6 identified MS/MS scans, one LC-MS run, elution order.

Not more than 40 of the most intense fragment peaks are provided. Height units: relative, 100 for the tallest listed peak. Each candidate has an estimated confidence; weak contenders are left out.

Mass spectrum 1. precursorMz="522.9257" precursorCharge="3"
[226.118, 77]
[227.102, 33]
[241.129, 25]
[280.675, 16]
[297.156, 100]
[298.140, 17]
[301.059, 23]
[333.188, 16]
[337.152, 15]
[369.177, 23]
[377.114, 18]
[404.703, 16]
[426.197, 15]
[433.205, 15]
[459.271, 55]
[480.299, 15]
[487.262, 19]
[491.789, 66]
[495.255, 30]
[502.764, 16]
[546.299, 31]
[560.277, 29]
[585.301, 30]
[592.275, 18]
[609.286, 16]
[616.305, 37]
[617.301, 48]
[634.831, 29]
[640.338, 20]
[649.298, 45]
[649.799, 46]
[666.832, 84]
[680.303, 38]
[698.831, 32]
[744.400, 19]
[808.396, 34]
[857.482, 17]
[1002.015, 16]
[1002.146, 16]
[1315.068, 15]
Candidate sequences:
1) AVVNDM[+15.9949]IKEM[+15.9949]AASR (high)
PTMs: oxidation on M6 and oxidation on M10; Theoretical neutral mass: 1565.7542 Da; Share of listed intensity explained: 42%; Bonds covered: 6 of 13; From protein: ATP synthase subunit b (atpF, Q8KGE9); Protein positions: 161-174; Precursor neutral mass: 1565.755 Da; Residues the ladder does not order: A1-V2, D5-I7, E9-A11, A12-R14
Interpreted peaks: 333.188 y3+, 680.303 y6+, 808.396 y7+, 404.703 y7++, 592.275 y10++, 649.298 y11++, 698.831 y12++, 487.262 y5-CH4SO+, 616.305 y6-CH4SO+, 744.400 y7-CH4SO+, 857.482 y8-CH4SO+, 560.277 y10-CH4SO++, 617.301 y11-CH4SO++, 666.832 y12-CH4SO++, 609.286 b11-NH3++, 649.799 y11++ iso1

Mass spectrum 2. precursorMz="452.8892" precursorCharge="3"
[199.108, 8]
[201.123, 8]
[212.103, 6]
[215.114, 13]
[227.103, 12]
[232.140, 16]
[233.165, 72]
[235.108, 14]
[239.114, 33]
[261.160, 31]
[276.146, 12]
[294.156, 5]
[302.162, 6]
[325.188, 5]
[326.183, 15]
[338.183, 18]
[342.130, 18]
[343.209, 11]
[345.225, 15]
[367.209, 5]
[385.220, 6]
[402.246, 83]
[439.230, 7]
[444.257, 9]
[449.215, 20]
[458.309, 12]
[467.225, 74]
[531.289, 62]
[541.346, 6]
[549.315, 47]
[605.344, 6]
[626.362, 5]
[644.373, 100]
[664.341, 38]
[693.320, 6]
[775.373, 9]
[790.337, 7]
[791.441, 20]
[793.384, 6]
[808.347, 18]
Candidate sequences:
1) HTVEPEDFGLGR (very high)
PTMs: none; Theoretical neutral mass: 1355.6470 Da; Share of listed intensity explained: 53%; Bonds covered: 9 of 11; From protein: Anthranilate phosphoribosyltransferase (trpD, Q8KC17); Protein positions: 250-261; Precursor neutral mass: 1355.646 Da; Residues the ladder does not order: H1-T2, G11-R12
Interpreted peaks: 232.140 y2+, 345.225 y3+, 402.246 y4+, 549.315 y5+, 664.341 y6+, 793.384 y7+, 239.114 b2+, 338.183 b3+, 467.225 b4+, 693.320 b6+, 808.347 b7+, 215.114 y2-NH3+, 385.220 y4-NH3+, 775.373 y7-H2O+, 449.215 b4-H2O+, 790.337 b7-H2O+, 439.230 a4+, 199.108 int EP-CO, 201.123 int TV, 227.103 int EP, 342.130 int PED

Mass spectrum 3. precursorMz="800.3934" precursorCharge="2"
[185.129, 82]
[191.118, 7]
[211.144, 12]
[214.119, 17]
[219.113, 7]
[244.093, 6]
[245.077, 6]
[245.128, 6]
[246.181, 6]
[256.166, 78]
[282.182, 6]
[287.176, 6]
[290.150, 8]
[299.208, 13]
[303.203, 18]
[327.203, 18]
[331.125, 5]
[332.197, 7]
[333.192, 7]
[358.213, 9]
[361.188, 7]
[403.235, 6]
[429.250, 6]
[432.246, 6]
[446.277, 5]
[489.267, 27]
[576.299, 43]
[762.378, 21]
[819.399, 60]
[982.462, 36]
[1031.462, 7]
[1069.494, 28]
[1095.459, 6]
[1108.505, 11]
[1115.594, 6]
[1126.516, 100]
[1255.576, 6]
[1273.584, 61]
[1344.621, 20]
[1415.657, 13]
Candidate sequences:
1) LAAAFGSYGWSGEGVK (very high)
PTMs: none; Theoretical neutral mass: 1598.7729 Da; Share of listed intensity explained: 88%; Bonds covered: 13 of 15; From protein: Rubredoxin:oxygen oxidoreductase, putative (CT2285, Q8KA83); Protein positions: 339-354; Precursor neutral mass: 1598.772 Da; Residues the ladder does not order: L1-A2, V15-K16
Interpreted peaks: 246.181 y2+, 303.203 y3+, 432.246 y4+, 489.267 y5+, 576.299 y6+, 762.378 y7+, 819.399 y8+, 982.462 y9+, 1069.494 y10+, 1126.516 y11+, 1273.584 y12+, 1344.621 y13+, 1415.657 y14+, 185.129 b2+, 256.166 b3+, 327.203 b4+, 1108.505 y11-H2O+, 1255.576 y12-H2O+, 299.208 a4+, 191.118 int AF-CO, 214.119 int AAA, 219.113 int AF, 244.093 int GEG, 290.150 int AAF, 331.125 int SGEG, 361.188 int AAAF

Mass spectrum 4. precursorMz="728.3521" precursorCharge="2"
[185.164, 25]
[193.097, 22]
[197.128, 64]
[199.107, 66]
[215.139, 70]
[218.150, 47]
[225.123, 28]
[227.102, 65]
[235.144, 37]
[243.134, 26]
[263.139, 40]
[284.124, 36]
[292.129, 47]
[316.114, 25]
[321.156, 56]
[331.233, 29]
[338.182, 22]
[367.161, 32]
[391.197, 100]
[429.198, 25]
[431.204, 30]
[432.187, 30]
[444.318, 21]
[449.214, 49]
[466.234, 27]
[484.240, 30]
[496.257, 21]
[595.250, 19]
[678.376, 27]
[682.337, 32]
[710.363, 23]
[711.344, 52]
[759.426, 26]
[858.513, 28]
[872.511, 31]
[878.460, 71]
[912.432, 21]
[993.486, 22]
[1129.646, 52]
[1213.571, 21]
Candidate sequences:
1) ELGYDPVWFAMK (high)
PTMs: none; Theoretical neutral mass: 1454.6904 Da; Share of listed intensity explained: 19%; Bonds covered: 5 of 11; From protein: Ferrous iron transport protein B (feoB-1, Q8KBP3); Protein positions: 215-226; Precursor neutral mass: 1454.690 Da; Residues the ladder does not order: E1-L2, G3-Y4, P6-V7, F9-K12
Interpreted peaks: 496.257 y4+, 682.337 y5+, 878.460 y7+, 993.486 y8+, 1213.571 y10+, 243.134 b2+, 225.123 b2-H2O+, 215.139 a2+

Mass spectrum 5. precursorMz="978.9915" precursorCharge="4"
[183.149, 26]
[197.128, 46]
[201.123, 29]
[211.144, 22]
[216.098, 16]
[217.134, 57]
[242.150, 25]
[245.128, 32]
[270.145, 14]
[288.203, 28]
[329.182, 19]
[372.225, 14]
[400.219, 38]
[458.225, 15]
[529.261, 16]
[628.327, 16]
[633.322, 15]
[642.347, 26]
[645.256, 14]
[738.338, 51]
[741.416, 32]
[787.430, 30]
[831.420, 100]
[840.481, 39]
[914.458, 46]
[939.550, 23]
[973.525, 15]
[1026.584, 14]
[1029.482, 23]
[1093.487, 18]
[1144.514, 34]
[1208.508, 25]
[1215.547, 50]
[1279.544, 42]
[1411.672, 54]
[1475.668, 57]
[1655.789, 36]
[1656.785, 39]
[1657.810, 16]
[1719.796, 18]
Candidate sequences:
1) LASGAIEVVVSSIQIESNADPLPFPVADDM[+15.9949]PTSEELR (high)
PTMs: oxidation on M30; Theoretical neutral mass: 3911.9350 Da; Share of listed intensity explained: 93%; Bonds covered: 15 of 36; From protein: Aspartate--tRNA(Asp/Asn) ligase (aspS, Q8KCT7); Protein positions: 101-137; Precursor neutral mass: 3911.937 Da; Residues the ladder does not order: L1-G4, I6-E7, S12-L22, P23-F24, P25-V26, D29-M30, P31-T32, S33-E35, L36-R37
Interpreted peaks: 288.203 y2+, 633.322 y5+, 831.420 y7+, 1093.487 y9+, 1208.508 y10+, 1279.544 y11+, 1475.668 y13+, 738.338 y13++, 1719.796 y15+, 329.182 b4+, 400.219 b5+, 642.347 b7+, 741.416 b8+, 840.481 b9+, 939.550 b10+, 1026.584 b11+, 529.261 y4-NH3+, 914.458 y8-CH4SO+, 1029.482 y9-CH4SO+, 1144.514 y10-CH4SO+, 1215.547 y11-CH4SO+, 1411.672 y13-CH4SO+, 1655.789 y15-CH4SO+, 372.225 a5+, 183.149 int PL-CO, 197.128 int PV, 201.123 int SI, 211.144 int PL, 216.098 int ASG, 217.134 int PF-CO, 242.150 int IQ, 245.128 int PF, 458.225 int QIES, 645.256 int PVADDM[+15.9949], 1656.785 y15-CH4SO+ iso1

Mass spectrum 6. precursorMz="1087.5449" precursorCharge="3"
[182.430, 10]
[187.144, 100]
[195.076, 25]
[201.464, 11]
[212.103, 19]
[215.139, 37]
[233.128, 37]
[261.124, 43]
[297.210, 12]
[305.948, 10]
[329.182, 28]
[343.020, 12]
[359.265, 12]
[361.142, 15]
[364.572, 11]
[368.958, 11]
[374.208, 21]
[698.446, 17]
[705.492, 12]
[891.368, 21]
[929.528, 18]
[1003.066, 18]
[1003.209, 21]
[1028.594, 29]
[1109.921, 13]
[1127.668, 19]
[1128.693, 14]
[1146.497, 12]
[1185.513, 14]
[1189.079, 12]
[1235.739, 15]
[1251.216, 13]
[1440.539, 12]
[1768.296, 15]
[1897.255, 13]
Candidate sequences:
1) TINPSPYLYFFDFEDFHVVGSSPELLVK (high)
PTMs: none; Theoretical neutral mass: 3259.6118 Da; Share of listed intensity explained: 40%; Bonds covered: 7 of 27; From protein: Anthranilate synthase component 1 (trpE, Q8KCH3); Protein positions: 276-303; Precursor neutral mass: 3259.613 Da; Residues the ladder does not order: T1-I2, P4-H17, G20-S22, P23-L25, L26-K28
Interpreted peaks: 359.265 y3+, 698.446 y6+, 929.528 y9+, 1028.594 y10+, 1127.668 y11+, 215.139 b2+, 329.182 b3+, 187.144 a2+, 374.208 int PYL

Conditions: Sample species: Chlorobaculum tepidum TLS. Sample details: material: whole cell lysate; time: 40 hours post incubation. Proteins were subjected to digestion with trypsin. The fragmentation method was HCD.